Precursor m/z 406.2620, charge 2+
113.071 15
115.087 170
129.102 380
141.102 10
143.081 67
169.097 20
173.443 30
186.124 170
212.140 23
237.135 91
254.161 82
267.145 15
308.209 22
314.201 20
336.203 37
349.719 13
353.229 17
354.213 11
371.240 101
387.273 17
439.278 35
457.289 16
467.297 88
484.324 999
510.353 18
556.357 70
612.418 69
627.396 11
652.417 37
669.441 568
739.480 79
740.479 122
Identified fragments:
- y3, 387.273
- y4, 484.324
- y5, 612.418
- y6, 669.441
- y7, 740.479
- b2, 143.081
- y4-NH3, 467.297
- y6-NH3, 652.417
- a2, 115.087
- internal GK, 186.124
- internal PR, 254.161
- internal PRV, 353.229
- internal AGKP, 354.213
- internal GKPR, 439.278
Peptide candidates:
  AAGKPRVL	firm, 99%
PTMs: none | Chemical formula: C36H66N12O9 | Calculated monoisotopic mass: 810.5076 Da | Precursor error: +2.3 ppm | Share of listed intensity explained: 72% | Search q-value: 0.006 | Protein's organism: Homo sapiens

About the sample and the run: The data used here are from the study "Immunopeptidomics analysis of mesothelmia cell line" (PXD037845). The sample comes from Homo sapiens. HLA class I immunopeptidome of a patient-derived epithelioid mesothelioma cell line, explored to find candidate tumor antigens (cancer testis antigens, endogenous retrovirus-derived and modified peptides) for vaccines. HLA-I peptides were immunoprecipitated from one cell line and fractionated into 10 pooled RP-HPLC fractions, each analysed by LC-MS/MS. A protease was not used on the sample before the peptides were measured. Note that the instrument was Orbitrap Fusion.